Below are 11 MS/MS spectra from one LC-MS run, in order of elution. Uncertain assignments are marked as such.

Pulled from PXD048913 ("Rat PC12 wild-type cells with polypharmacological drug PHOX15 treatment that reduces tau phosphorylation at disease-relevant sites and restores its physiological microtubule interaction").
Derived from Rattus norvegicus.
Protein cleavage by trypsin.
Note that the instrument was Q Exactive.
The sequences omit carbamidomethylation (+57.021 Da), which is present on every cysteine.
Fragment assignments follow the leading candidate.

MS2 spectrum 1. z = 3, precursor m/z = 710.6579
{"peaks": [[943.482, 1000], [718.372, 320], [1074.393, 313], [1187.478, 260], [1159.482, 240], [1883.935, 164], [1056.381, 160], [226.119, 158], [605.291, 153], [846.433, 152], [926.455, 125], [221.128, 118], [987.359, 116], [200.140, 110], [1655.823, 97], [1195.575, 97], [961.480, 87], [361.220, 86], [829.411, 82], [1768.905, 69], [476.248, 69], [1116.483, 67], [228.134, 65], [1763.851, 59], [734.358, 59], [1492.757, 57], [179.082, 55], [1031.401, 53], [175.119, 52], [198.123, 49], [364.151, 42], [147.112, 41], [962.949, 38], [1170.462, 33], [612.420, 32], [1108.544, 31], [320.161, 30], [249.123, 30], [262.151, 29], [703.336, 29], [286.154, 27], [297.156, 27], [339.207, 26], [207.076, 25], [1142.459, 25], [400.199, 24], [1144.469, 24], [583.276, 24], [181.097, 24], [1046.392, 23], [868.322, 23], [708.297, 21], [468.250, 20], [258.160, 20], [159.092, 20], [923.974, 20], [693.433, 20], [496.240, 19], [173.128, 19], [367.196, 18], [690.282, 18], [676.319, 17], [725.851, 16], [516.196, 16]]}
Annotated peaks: y_1 +R 175.119, y_2 +S 262.151, y_3 +V 361.220, y_4 +D 476.248, y_5 +E 605.291, y_6 +L 718.372, y_7 +Q 846.433, y_8 +P 943.482, y_15 1763.851, b_1 +[Carbamyl]-Y 207.076, b_7 987.359, b_8 +S 1074.393, b_9 +I 1187.478, y_7-NH3 829.411, y_8-NH3 926.455, b_8-H2O 1056.381, b_9-NH3 1170.462, a_1 179.082, a_8 1046.392, a_9 1159.482, int(PQ-CO) 198.123, int(PQ) 226.119, int(PQLED) 583.276
Peptide: [Carbamyl]-YCGYREDSIPQLEDVSR (prob. 90%)

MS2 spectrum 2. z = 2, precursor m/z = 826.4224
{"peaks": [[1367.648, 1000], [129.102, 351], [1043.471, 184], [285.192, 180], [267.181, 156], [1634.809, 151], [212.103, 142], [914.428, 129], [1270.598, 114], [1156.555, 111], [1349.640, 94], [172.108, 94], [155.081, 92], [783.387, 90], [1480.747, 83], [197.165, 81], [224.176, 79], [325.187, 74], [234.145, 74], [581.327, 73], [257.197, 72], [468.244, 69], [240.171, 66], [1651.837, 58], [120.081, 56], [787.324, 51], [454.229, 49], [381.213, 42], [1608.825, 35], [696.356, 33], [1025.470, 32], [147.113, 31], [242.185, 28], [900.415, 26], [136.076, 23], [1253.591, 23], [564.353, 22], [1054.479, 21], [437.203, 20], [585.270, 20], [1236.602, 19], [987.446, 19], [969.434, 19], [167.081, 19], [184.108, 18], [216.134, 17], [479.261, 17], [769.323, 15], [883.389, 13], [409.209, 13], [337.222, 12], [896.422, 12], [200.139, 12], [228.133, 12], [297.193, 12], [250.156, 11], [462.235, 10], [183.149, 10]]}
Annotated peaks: y_1 +K 147.113, y_2 +S 234.145, y_3 +F 381.213, y_4 +S 468.244, y_5 +L 581.327, y_6 +D 696.356, y_7 +S 783.387, y_8 +M 914.428, y_9 +E 1043.471, y_10 +I 1156.555, y_11 +N 1270.598, y_12 +P 1367.648, y_13 +I 1480.747, b_1 +[Carbamyl]-K 172.108, b_2 +I 285.192, y_1-H2O 129.102, y_2-H2O 216.134, y_8-H2O 896.422, y_9-H2O 1025.470, y_12-H2O 1349.640, b_2-H2O 267.181, b_4-NH3 479.261, b_9-NH3 1054.479, a_2 257.197, p 1651.837, int(PN-CO) 184.108, int(NI-CO) 200.139, int(PN) 212.103, int(NI) 228.133, int(IPN) 325.187, int(PNIE) 454.229, int(PNIEM) 585.270, imm F 120.081
Peptide: [Carbamyl]-KIPNIEMSDLSFSK (prob. 90%)

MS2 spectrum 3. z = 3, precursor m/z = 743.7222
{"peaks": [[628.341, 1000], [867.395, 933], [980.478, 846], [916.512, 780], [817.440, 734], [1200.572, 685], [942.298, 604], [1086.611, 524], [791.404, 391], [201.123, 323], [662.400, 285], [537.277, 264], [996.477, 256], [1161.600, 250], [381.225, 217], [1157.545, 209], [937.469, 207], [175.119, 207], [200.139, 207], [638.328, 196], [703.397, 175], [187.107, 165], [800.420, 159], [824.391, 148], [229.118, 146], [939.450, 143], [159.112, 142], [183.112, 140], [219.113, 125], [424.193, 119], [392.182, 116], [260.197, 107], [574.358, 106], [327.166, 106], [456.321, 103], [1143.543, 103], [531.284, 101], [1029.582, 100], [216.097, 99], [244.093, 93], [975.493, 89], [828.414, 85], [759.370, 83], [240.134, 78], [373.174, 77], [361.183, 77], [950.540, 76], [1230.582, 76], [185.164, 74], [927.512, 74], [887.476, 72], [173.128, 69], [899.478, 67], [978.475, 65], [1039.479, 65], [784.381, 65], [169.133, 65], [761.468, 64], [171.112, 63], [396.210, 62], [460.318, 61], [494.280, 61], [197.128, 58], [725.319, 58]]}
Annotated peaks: y_2 +IK 260.197, y_4 +SL 460.318, y_5 +N 574.358, y_6 +E 703.397, y_7 +N 817.440, y_8 +V 916.512, y_9 +I 1029.582, y_10 +G 1086.611, b_4 424.193, b_5 +I 537.277, b_6 +T 638.328, b_9 +GGD 867.395, b_10 +I 980.478, b_11 +Y 1143.543, b_12 +G 1200.572, b_16++ 828.414, y_7-NH3 800.420, y_8-NH3 899.478, int(GI) 171.112, int(SL-CO) 173.128, int(SL-H2O) 183.112, int(SL) 201.123, int(TGG) 216.097, int(DI) 229.118, int(NE) 244.093, int(DIY) 392.182
Peptide: [Carbamyl]-VGSHITGGDIYGIVNENSLIK (prob. 55%)

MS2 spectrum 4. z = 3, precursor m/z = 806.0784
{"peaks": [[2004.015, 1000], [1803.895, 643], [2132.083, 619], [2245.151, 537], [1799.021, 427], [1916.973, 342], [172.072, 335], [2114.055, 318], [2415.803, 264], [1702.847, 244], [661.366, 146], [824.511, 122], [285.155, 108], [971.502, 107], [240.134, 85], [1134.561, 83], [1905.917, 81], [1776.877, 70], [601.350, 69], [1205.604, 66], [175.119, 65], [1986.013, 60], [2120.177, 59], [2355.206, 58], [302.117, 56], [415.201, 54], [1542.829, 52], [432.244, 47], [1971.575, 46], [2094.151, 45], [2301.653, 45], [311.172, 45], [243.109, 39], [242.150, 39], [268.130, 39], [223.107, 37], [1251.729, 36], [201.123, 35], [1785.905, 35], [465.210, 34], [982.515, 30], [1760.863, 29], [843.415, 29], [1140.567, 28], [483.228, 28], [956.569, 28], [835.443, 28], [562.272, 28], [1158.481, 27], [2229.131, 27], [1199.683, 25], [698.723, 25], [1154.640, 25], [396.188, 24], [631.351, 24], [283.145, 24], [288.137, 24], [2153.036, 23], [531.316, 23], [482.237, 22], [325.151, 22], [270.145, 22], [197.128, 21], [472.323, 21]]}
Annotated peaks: y_1 +R 175.119, y_4 +ALL 472.323, y_11 1199.683, y_14 +EVD 1542.829, y_15 +C 1702.847, y_16 +T 1803.895, y_17 +L 1916.973, y_18 +S 2004.015, y_19 +Q 2132.083, y_20 +I 2245.151, b_1 +[Carbamyl]-Q 172.072, b_2 +I 285.155, y_15-NH3++ 843.415, y_16-H2O 1785.905, y_18-H2O 1986.013, y_19-H2O 2114.055, b_2-NH3 268.130, b_3-NH3 396.188, b_4-H2O 482.237, int(SL) 201.123, int(IQ) 242.150
Peptide: [Carbamyl]-QIQSLTCEVDGLRGTNEALLR (prob. 80%)

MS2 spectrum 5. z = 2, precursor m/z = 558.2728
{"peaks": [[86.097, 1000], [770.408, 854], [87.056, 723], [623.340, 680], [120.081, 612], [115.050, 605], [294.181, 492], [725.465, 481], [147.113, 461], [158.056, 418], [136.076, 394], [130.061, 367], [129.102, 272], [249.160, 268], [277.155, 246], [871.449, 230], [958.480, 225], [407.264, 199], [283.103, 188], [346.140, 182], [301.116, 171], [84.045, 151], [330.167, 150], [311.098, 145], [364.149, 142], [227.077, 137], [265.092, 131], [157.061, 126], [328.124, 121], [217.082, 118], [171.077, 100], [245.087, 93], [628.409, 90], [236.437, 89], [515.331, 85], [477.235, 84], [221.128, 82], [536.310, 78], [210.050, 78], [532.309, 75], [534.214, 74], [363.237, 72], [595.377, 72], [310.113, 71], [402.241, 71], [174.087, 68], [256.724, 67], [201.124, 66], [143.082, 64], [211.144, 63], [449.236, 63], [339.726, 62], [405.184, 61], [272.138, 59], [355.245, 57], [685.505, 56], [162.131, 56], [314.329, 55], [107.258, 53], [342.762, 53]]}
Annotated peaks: y_1 +K 147.113, y_2 +F 294.181, y_3 +L 407.264, y_4 +E 536.310, y_5 +S 623.340, y_6 +F 770.408, y_7 +T 871.449, y_8 +S 958.480, b_1 +[Carbamyl]-N 158.056, b_2 +S 245.087, b_3 +T 346.140, y_1-H2O 129.102, y_2-NH3 277.155, b_2-H2O 227.077, b_3-H2O 328.124, a_1 130.061, int(SE) 217.082, int(SEL) 330.167, int(FSE) 364.149, int(FSEL) 477.235, imm E-H2O 84.045, imm L/I 86.097, imm N 87.056, imm F 120.081
Peptide: [Carbamyl]-NSTFSELFK (prob. 90%)

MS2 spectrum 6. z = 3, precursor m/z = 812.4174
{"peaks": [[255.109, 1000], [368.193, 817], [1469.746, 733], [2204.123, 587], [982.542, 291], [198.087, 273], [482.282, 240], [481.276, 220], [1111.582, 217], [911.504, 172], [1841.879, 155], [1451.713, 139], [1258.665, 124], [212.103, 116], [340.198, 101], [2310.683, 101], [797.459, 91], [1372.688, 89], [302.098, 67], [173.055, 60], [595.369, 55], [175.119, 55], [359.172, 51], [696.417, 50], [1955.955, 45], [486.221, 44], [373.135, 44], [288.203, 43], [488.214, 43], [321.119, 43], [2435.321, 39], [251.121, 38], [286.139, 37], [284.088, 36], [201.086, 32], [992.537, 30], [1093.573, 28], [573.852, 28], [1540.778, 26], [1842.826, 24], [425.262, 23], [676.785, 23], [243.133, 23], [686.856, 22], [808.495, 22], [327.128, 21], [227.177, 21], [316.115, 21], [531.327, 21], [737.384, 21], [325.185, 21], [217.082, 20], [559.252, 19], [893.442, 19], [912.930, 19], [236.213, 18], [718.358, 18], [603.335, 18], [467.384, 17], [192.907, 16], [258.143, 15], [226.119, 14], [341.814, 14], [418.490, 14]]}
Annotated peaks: y_1 +R 175.119, y_2 +I 288.203, y_3 +H 425.262, y_4 +G 482.282, y_5 +I 595.369, y_6 +T 696.417, y_7 +T 797.459, y_8 +N 911.504, y_9 +A 982.542, y_10 +E 1111.582, y_11 +F 1258.665, y_12 +N 1372.688, y_12++ 686.856, y_13 +P 1469.746, y_14 +A 1540.778, y_17 +GDE 1841.879, b_2 +[Carbamyl]-PG 198.087, b_3 +G 255.109, b_4 +L 368.193, b_5 +L 481.276, y_6-NH3++ 340.198, y_10-H2O 1093.573, y_17-NH3++ 912.930, int(GD) 173.055, int(EA) 201.086, int(PN) 212.103, int(LL) 227.177, int(GDE-H2O) 284.088, int(LGD) 286.139, int(GDE) 302.098, int(DEA) 316.115, int(PNF) 359.172, int(GDEA) 373.135, int(PNFE) 488.214, int(PNFEA) 559.252
Peptide: [Carbamyl]-PGGLLLGDEAPNFEANTTIGHIR (prob. 90%)

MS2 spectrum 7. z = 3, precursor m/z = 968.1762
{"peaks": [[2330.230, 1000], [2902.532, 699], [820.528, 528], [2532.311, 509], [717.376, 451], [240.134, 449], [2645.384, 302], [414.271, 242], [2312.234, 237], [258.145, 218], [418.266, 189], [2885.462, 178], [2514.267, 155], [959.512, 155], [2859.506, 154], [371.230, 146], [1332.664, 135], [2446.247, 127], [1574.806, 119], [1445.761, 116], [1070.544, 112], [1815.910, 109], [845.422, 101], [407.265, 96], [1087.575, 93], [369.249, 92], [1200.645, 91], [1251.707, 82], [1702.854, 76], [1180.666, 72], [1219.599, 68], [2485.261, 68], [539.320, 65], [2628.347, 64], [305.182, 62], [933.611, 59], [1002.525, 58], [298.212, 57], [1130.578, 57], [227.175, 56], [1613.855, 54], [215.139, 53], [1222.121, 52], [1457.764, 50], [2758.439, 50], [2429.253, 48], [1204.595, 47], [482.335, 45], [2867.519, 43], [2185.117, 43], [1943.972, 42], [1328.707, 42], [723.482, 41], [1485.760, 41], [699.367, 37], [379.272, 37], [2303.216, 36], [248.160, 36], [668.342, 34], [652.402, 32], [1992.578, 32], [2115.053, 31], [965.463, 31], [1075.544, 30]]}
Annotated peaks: y_2 +TK 248.160, y_3 +G 305.182, y_4 +L 418.266, y_7 +PSD 717.376, y_9 +NK 959.512, y_10 +Q 1087.575, y_11 +L 1200.645, y_12 +Q 1328.707, y_13 +E 1457.764, y_20 2330.230, y_22 +SD 2532.311, y_23 +L 2645.384, y_24 +L 2758.439, b_2 +[Carbamyl]-TL 258.145, b_3 +L 371.230, b_10 1219.599, b_11 +L 1332.664, b_12 +I 1445.761, b_13 +E 1574.806, b_14 +Q 1702.854, b_16 +LQ 1943.972, b_21 2485.261, y_7-H2O 699.367, y_10-NH3 1070.544, y_20-H2O 2312.234, y_22-H2O 2514.267, y_23-NH3 2628.347, b_2-H2O 240.134, int(LL) 227.175
Peptide: [Carbamyl]-TLLSDPTYRELIEQLQNKPSDLGTK (prob. 90%)

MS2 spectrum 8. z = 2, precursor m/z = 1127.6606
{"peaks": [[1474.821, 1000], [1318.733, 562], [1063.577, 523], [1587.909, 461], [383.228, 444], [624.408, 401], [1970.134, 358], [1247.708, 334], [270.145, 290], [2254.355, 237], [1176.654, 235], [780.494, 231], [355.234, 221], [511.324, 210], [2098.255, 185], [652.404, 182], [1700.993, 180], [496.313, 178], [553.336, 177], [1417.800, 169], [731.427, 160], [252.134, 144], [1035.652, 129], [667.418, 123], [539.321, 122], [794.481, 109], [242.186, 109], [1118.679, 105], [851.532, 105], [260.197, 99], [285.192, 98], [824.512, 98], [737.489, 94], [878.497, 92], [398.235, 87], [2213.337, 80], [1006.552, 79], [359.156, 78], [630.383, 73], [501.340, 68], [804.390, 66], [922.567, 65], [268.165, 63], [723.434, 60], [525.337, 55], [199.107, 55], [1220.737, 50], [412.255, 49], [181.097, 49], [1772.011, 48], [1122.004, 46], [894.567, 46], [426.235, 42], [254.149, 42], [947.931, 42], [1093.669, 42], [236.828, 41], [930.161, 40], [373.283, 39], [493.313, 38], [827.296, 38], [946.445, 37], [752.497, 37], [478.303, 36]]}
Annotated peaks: y_2 +LK 260.197, y_3 +I 373.283, y_4 +Q 501.340, y_5 +E 630.383, y_6 +T 731.427, y_7 +F 878.497, y_9 +GA 1006.552, y_10 +G 1063.577, y_11 +I 1176.654, y_12 +A 1247.708, y_13 +A 1318.733, y_14 +V 1417.800, y_15 +G 1474.821, y_16 +I 1587.909, y_17 +L 1700.993, y_18 +A 1772.011, y_20 +PT 1970.134, y_21 +K 2098.255, b_2 +[Carbamyl]-IK 285.192, b_6 667.418, b_7 +I 780.494, y_2-H2O 242.186, b_2-NH3 268.165, a_7 752.497, int(PT-H2O) 181.097, int(PT) 199.107, int(PTA-H2O) 252.134, int(PTA) 270.145, int(QIL) 355.234, int(TEQ) 359.156, int(PTAL) 383.228, int(PTALI) 496.313, int(PTALIG) 553.336
Peptide: [Carbamyl]-IKPTALIGVAAIGGAFTEQILK (prob. 85%)

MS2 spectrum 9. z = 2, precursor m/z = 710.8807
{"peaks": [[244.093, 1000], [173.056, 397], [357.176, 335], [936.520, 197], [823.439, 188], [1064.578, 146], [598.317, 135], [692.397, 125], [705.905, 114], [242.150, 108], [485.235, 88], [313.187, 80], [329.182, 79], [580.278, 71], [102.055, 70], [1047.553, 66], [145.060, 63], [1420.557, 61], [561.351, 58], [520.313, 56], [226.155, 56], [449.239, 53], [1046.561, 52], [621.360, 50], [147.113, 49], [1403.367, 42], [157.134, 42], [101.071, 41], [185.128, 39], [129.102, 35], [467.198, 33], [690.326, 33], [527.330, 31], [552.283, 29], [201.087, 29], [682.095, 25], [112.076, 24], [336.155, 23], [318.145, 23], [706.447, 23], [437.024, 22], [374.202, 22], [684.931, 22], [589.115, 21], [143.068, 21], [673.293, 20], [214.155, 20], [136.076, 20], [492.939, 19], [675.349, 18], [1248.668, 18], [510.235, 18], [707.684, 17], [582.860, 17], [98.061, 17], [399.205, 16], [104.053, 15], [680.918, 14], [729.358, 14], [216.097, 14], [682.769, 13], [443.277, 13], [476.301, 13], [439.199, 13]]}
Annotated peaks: y_1 +K 147.113, y_4 +YLP 520.313, y_5 +T 621.360, y_6 +A 692.397, y_7 +M 823.439, y_8 +L 936.520, y_9 +Q 1064.578, b_1 +[Carbamyl]-E 173.056, b_2 +A 244.093, b_3 +L 357.176, b_4 +Q 485.235, b_5 +L 598.317, b_6 +M 729.358, y_1-H2O 129.102, y_2-H2O 226.155, y_9-H2O 1046.561, y_9-NH3 1047.553, a_1 145.060, a_2 216.097, a_3 329.182, int(AL-CO) 157.134, int(AL) 185.128, int(LQ-CO) 214.155, int(LQ) 242.150, int(ALQ) 313.187, int(ATY-H2O) 318.145, int(ATY) 336.155, int(ATYL) 449.239, int(MATY) 467.198, imm Q 101.071, imm E 102.055, imm M 104.053, imm Y 136.076
Peptide: [Carbamyl]-EALQLMATYLPK (prob. 90%)

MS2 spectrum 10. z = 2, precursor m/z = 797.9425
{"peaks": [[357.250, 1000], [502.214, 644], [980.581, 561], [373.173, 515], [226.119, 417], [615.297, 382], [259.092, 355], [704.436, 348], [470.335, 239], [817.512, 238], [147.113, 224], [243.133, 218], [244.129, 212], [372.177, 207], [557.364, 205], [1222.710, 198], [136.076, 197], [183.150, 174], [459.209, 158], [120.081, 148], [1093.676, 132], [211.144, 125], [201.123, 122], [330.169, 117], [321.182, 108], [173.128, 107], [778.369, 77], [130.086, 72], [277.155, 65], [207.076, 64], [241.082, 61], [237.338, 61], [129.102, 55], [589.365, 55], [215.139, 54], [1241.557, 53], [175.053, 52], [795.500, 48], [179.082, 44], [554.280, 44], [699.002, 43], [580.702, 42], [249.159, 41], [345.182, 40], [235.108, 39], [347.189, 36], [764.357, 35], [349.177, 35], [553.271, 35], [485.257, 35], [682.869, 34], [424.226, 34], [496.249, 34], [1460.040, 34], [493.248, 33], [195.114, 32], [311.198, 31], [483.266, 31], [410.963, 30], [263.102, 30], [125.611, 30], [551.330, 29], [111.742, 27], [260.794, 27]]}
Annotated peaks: y_1 +K 147.113, y_3 +PI 357.250, y_4 +L 470.335, y_5 +S 557.364, y_6 +F 704.436, y_7 +L 817.512, y_8 +Y 980.581, y_9 +I 1093.676, y_10 +E 1222.710, b_2 +[Carbamyl]-SL 244.129, b_3 +E 373.173, b_4 +E 502.214, b_5 +I 615.297, b_6 +Y 778.369, y_1-H2O 129.102, y_1-NH3 130.086, b_2-H2O 226.119, a_3 345.182, int(SL-CO) 173.128, int(LP-CO) 183.150, int(SL) 201.123, int(LP) 211.144, int(LE-CO) 215.139, int(FS) 235.108, int(EE-H2O) 241.082, int(LE) 243.133, int(IY-CO) 249.159, int(EE) 259.092, int(IY) 277.155, int(LEE) 372.177, int(YLF) 424.226, imm F 120.081, imm Y 136.076
Peptide: [Carbamyl]-SLEEIYLFSLPIK (prob. 90%)

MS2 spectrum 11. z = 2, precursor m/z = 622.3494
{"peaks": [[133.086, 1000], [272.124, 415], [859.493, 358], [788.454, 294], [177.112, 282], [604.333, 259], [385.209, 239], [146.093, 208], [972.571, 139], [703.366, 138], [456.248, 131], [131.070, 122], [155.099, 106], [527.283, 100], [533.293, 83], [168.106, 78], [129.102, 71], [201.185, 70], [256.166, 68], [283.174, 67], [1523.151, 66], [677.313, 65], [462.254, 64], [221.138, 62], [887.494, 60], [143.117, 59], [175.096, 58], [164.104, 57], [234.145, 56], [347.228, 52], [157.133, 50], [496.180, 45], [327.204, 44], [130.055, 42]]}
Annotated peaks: y_2 +SK 234.145, y_3 +L 347.228, y_4 +D 462.254, y_5 +A 533.293, y_6 +A 604.333, y_8 +AI 788.454, y_9 +A 859.493, y_10 +L 972.571, b_2 +[Carbamyl]-DI 272.124, b_3 +L 385.209, b_4 +A 456.248, b_5 +A 527.283, y_1-H2O 129.102, int(LAA) 256.166, int(AAIA) 327.204
Peptide: [Carbamyl]-DILAAIAADLSK (prob. 85%)